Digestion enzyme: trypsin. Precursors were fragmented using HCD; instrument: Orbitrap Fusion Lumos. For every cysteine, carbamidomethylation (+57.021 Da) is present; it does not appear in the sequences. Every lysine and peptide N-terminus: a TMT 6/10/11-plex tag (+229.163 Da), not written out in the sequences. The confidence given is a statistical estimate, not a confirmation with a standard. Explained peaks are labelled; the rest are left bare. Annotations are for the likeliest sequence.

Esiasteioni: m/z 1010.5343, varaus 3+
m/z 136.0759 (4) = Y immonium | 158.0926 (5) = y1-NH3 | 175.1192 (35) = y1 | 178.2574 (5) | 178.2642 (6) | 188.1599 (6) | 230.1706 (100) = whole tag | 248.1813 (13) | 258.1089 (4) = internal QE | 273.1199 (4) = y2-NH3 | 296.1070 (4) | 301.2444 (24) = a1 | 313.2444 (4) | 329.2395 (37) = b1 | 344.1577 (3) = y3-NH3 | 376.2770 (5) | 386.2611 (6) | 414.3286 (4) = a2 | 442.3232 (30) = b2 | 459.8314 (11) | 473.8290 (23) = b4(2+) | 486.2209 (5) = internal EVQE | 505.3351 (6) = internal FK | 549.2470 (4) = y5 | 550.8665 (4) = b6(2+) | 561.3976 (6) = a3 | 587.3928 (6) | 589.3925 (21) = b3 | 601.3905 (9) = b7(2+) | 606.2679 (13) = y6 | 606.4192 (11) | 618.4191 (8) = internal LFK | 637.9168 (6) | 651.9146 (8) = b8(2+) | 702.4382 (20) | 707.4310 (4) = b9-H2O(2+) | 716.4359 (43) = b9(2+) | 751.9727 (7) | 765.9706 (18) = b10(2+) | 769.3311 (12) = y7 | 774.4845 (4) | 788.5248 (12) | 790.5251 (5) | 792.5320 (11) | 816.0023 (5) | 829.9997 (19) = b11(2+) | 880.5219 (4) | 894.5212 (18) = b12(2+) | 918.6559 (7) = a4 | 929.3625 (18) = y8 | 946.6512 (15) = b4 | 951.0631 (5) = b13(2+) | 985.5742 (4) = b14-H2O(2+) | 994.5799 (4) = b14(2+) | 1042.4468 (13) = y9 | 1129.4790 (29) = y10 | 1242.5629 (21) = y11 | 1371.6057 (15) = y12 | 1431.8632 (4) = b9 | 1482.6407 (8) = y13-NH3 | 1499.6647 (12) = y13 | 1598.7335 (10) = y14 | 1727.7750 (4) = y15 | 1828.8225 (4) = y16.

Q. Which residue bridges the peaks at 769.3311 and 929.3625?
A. The observed gap, 160.0314, agrees with the residue mass of cysteine (C) with carbamidomethylation, 160.0306.

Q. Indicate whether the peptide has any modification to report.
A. Negative.

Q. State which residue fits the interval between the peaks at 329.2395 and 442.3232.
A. The gap amounts to 113.0837; the matching residue is leucine or isoleucine (L/I) at residue mass 113.0841.

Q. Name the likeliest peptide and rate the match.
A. VLFKPGTTEVQELSLCYGGMADR
Match probability: 99%

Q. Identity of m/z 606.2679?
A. m/z 606.2679 = y6; the last 6 residues (GGMADR), charge 1+.

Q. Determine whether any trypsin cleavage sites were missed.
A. Missed sites: 0.

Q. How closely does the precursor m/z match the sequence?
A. Calculation gives m/z 1010.5329, hence an error of +1.4 ppm.